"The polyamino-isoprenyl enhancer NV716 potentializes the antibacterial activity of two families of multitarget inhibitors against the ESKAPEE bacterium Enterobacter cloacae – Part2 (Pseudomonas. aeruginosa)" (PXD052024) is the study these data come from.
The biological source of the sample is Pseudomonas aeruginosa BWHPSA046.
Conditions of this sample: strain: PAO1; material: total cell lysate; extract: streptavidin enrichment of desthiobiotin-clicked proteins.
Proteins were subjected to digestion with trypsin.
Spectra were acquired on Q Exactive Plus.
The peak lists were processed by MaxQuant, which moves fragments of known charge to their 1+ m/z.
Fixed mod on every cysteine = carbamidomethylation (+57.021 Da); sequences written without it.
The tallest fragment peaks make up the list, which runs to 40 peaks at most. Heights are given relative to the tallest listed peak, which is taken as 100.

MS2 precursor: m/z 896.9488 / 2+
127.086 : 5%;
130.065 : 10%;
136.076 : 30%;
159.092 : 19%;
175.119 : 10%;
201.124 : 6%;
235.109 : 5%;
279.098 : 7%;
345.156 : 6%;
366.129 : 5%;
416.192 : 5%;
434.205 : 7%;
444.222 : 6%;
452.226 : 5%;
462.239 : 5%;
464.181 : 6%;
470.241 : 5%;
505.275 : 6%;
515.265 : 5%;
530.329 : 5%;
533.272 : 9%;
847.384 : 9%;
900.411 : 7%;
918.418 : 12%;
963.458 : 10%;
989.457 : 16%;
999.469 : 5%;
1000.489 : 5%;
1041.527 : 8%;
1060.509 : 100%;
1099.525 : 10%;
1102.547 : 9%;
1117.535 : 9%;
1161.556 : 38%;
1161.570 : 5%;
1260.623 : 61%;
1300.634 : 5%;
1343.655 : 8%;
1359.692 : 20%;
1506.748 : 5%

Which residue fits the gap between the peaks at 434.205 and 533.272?
The step is 99.067; valine (V) has residue mass 99.068 and matches it.

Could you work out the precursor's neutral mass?
1791.883 Da; that is (m/z − 1.00728) times 2.

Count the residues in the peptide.
A total of 17 residues.

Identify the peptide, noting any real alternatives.
AGASFVVTPGCTDELLR
Estimated confidence: near certain

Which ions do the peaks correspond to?
y9 1060.509, y11 1260.623, y10 1161.556, y12 1359.692, y1 175.119, y8 963.458, b6 533.272, b5 434.205, internal-VT 201.124, a6 505.275, b6-H2O 515.265, internal-SF 235.109, y4 530.329, b5-H2O 416.192, y13 1506.748